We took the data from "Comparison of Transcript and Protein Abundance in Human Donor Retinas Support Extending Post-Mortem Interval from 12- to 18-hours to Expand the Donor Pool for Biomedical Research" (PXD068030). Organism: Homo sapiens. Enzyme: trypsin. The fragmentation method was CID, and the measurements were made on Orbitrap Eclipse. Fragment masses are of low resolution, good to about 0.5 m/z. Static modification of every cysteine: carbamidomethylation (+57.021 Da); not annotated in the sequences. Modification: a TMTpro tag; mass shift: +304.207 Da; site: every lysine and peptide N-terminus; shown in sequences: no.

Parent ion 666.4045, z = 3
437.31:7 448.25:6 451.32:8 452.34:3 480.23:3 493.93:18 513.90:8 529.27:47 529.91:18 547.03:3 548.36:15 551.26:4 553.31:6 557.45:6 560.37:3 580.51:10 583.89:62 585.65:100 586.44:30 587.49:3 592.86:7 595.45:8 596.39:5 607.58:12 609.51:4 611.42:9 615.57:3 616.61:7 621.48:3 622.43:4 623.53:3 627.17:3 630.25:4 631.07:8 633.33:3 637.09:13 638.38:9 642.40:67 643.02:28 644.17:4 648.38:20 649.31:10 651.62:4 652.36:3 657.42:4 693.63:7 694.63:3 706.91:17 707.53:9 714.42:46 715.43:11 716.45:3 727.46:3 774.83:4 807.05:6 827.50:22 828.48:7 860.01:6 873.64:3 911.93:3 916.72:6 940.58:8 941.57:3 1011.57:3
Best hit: AALLAELALLEPEALR
Confidence: near certain
Runners-up: none close
Modified residues: only the fixed ones
Bond coverage: 7 of 15
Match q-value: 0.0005
Species: Homo sapiens
Neutral mass: 1996.192 Da
Order not shown by the fragments: A1-L3, L4-E6, P12-R16
Annotation:
y5 or b9²⁺: 585.65
b10²⁺: 642.40
b8²⁺: 529.27
y6: 714.42
y7: 827.50
b7²⁺: 493.93
b11²⁺: 706.91
y6+i: 715.43
y8: 940.58
y7+i: 828.48
y8+i: 941.57
b6: 873.64
b3: 560.37
y9: 1011.57